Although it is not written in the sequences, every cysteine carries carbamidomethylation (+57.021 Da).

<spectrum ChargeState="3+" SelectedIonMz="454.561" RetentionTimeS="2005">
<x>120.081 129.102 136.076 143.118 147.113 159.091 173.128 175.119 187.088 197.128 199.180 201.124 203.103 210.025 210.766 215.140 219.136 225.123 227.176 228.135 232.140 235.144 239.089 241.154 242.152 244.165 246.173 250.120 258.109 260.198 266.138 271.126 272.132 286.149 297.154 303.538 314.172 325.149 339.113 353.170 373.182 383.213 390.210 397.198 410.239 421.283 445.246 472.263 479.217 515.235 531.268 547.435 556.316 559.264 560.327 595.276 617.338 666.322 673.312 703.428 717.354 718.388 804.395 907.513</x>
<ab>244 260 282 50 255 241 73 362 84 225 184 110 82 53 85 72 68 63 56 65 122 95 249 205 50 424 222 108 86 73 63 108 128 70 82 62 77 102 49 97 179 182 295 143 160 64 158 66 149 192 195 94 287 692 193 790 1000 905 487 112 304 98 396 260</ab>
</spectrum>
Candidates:
  RDTWWGGLSQR: very strong, 99%
Theoretical neutral mass: 1360.6636 Da; Explained intensity: 26%; Backbone bonds with an ion: 6 of 10; Species: Chlamydomonas reinhardtii
Peaks accounted for:
imm. W 159.091
y1 175.119
internal GGL 228.135
b4-H2O²⁺ 271.126
b2 272.132
y2-NH3 286.149
b3 373.182
y3 390.210
a4 531.268
b4 559.264
y6 617.338

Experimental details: The sample was taken from Chlamydomonas reinhardtii. Proteins were subjected to digestion with trypsin. Acquisition was done on Q Exactive HF.